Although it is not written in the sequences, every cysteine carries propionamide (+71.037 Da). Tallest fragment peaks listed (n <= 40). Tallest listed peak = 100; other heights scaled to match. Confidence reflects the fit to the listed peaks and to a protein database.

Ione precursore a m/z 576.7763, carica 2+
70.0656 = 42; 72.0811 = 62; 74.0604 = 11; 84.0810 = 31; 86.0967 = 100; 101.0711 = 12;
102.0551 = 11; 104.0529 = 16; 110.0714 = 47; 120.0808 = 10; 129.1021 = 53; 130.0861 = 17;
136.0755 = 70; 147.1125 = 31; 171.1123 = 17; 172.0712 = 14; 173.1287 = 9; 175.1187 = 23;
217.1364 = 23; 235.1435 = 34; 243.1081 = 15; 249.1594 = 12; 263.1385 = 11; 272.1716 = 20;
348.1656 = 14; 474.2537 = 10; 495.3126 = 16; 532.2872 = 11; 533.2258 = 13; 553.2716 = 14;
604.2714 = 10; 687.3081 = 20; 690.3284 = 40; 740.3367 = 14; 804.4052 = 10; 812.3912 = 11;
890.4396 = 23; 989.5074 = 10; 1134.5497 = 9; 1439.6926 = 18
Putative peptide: GNAAVLDYCR [fairly high, 90%]
PTMs: only the fixed ones
Monoisotopic mass: 1151.5393 Da
Explained intensity: 32%
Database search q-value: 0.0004
Protein match: ER membrane protein complex subunit 6 (EMC6, Q9BV81)
Residues: 21-30
Taxon: Homo sapiens
Order not shown by the fragments: G1-N2, A4-V5, L6-C9
Assigned peaks:
70.0656 = 42 <unassigned>; 72.0811 = 62 <imm. V>; 74.0604 = 11 <unassigned>; 84.0810 = 31 <unassigned>; 86.0967 = 100 <imm. L/I>; 101.0711 = 12 <unassigned>;
102.0551 = 11 <unassigned>; 104.0529 = 16 <unassigned>; 110.0714 = 47 <unassigned>; 120.0808 = 10 <unassigned>; 129.1021 = 53 <unassigned>; 130.0861 = 17 <unassigned>;
136.0755 = 70 <imm. Y>; 147.1125 = 31 <unassigned>; 171.1123 = 17 <unassigned>; 172.0712 = 14 <b2>; 173.1287 = 9 <unassigned>; 175.1187 = 23 <y1>;
217.1364 = 23 <unassigned>; 235.1435 = 34 <unassigned>; 243.1081 = 15 <b3>; 249.1594 = 12 <unassigned>; 263.1385 = 11 <unassigned>; 272.1716 = 20 <unassigned>;
348.1656 = 14 <unassigned>; 474.2537 = 10 <unassigned>; 495.3126 = 16 <unassigned>; 532.2872 = 11 <unassigned>; 533.2258 = 13 <unassigned>; 553.2716 = 14 <unassigned>;
604.2714 = 10 <unassigned>; 687.3081 = 20 <unassigned>; 690.3284 = 40 <unassigned>; 740.3367 = 14 <y5>; 804.4052 = 10 <unassigned>; 812.3912 = 11 <unassigned>;
890.4396 = 23 <unassigned>; 989.5074 = 10 <unassigned>; 1134.5497 = 9 <unassigned>; 1439.6926 = 18 <unassigned>

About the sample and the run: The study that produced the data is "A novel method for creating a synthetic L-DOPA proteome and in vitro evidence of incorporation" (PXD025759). The sample was obtained from Homo sapiens. Recorded for this sample: strain: SH-SY5Y; material: cell lysate tryptic digest (pooled, untreated cells); treatment: none (unconverted control digest); dose: none. Protease for the digest: trypsin. Spectra were acquired on Q Exactive.